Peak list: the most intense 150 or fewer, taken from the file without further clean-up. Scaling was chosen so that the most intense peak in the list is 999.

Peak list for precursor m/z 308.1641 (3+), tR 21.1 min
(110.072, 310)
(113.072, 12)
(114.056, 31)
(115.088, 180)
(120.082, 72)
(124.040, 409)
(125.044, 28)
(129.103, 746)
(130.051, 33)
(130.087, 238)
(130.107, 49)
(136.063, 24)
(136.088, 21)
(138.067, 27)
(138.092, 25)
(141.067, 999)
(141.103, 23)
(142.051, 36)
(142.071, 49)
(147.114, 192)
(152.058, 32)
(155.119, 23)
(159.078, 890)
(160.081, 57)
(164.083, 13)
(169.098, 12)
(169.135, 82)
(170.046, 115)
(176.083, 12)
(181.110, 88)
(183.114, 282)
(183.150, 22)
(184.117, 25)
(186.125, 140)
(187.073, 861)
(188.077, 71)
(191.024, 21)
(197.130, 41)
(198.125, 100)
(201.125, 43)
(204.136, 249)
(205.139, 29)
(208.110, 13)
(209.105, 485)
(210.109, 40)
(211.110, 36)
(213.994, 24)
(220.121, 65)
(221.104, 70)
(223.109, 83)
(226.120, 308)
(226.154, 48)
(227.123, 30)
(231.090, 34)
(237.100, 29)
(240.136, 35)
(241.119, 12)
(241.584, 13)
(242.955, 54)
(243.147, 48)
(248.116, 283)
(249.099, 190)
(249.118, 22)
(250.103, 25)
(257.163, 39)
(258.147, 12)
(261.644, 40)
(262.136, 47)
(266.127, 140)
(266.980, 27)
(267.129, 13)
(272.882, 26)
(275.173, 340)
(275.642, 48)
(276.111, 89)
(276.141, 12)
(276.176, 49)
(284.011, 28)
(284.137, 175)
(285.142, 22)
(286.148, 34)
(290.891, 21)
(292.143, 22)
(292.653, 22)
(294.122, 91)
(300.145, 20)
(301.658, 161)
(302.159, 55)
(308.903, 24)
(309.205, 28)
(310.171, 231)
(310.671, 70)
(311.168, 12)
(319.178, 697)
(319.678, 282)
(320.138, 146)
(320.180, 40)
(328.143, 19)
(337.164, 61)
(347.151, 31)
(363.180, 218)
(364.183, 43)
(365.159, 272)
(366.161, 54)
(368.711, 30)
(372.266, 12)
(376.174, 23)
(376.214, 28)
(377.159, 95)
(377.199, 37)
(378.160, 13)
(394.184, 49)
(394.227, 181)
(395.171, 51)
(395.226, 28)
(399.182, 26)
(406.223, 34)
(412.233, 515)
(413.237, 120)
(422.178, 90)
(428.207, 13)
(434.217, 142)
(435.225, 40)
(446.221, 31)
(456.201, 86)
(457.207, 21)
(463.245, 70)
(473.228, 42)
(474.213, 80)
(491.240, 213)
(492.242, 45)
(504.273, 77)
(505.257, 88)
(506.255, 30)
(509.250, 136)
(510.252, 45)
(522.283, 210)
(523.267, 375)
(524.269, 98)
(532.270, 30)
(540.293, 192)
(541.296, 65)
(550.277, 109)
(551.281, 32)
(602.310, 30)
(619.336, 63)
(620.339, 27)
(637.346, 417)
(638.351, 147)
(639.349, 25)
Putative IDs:
#1 GEVPQHAGK, near certain
Error: +3.9 ppm
Share of listed intensity explained: 49%
From protein: Bromodomain-containing protein 3 (BRD3, Q15059)
Position in protein: 296-304
Organism: Homo sapiens
Residues the ladder does not order: G1-E2
Ions assigned:
* 159.08 = a2
* 187.07 = b2
* 129.10 = y1-H2O
* 319.18 = y6²⁺
* 412.23 = y4
* 637.35 = y6
* 523.27 = y5-NH3
* 275.17 = y3
* 110.07 = imm. H
* 319.68 = y6²⁺ 13C
* 204.14 = y2
* 130.09 = y1-NH3
* 363.18 = int(PQH)
* 491.24 = int(PQHAG)
* 540.29 = y5
* 147.11 = y1
* 638.35 = y6 13C
* 434.22 = int(PQHA)
* 266.13 = int(HAG)
* 186.13 = y2-H2O
* 413.24 = y4 13C
* 524.27 = y5-NH3 13C
* 188.08 = b2 13C
* 541.30 = y5 13C
* 337.16 = int(QHA)
* 160.08 = a2 13C
* 394.18 = int(QHAG)
* 130.11 = y1-H2O 13C
* 262.14 = y5-NH3²⁺
* 492.24 = int(PQHAG) 13C
* 364.18 = int(PQH) 13C
* 320.18 = y6²⁺ 13C2
* 257.16 = y3-H2O
* 368.71 = y7²⁺
* 205.14 = y2 13C
* 138.09 = y3²⁺
* 639.35 = y6 13C2
* 267.13 = int(HAG) 13C
* 258.15 = a3

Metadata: Sample origin: Homo sapiens. Fragmentation method: HCD.